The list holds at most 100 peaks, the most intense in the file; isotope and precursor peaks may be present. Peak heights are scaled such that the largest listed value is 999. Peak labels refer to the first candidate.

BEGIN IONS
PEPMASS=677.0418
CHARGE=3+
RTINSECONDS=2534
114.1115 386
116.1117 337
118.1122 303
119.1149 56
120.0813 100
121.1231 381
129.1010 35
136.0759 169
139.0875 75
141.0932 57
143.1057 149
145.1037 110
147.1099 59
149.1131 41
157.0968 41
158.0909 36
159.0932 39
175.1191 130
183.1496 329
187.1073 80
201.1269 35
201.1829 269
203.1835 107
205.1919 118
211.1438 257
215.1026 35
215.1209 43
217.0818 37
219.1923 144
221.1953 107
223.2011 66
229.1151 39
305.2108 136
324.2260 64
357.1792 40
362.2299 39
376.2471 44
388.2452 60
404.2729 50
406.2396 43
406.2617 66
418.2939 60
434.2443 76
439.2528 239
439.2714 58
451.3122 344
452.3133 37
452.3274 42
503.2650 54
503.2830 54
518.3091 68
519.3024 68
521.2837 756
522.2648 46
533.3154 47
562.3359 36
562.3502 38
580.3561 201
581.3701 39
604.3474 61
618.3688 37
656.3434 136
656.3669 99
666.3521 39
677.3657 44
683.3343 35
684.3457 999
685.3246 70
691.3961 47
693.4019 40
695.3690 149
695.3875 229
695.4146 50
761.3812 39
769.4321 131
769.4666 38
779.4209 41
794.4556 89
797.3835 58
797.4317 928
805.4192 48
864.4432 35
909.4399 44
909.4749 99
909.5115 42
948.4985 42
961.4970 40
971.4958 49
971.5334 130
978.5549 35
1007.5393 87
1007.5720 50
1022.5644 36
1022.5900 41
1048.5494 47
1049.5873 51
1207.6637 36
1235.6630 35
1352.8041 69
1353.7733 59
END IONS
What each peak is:
- reporter, 114.1115
- reporter, 116.1117
- reporter, 118.1122
- reporter, 119.1149
- imm. Y, 136.0759
- internal-IP-CO, 183.1496
- internal-DV-CO, 187.1073
- internal-IP, 211.1438
- internal-DV, 215.1026
- internal-LD, 229.1151
- intact tag, 305.2108
- internal-IPL, 324.2260
- b1, 406.2617
- internal-PLLD, 439.2528
- y1, 451.3122
- y1 M+1, 452.3133
- y6-NH3²⁺, 503.2650
- b2-H2O, 503.2830
- b2, 521.2837
- y2-H2O, 562.3502
- y2, 580.3561
- a3, 656.3669
- b3-H2O, 666.3521
- b3, 684.3457
- y3, 695.3875
- a4, 769.4321
- b4-H2O, 779.4209
- y4, 794.4556
- b4, 797.4317
- y5, 909.4749
- b6, 1007.5720
- y6, 1022.5644
- b8, 1235.6630
Peptide: [iTRAQ8plex]-TDYIPLLDVDEK[iTRAQ8plex], probability 99%
Modified residues: an iTRAQ 8-plex tag on the N-terminus and an iTRAQ 8-plex tag on K12 | Elemental formula: C78[13C]14H149N19[15N]2O29 | Monoisotopic mass: 2028.1240 Da | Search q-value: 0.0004 | Taxon: Felis catus

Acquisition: This one is from Felis catus. Sample details: time: 7 days post-infection. The proteins had been digested by trypsin. The instrument was TripleTOF 5600.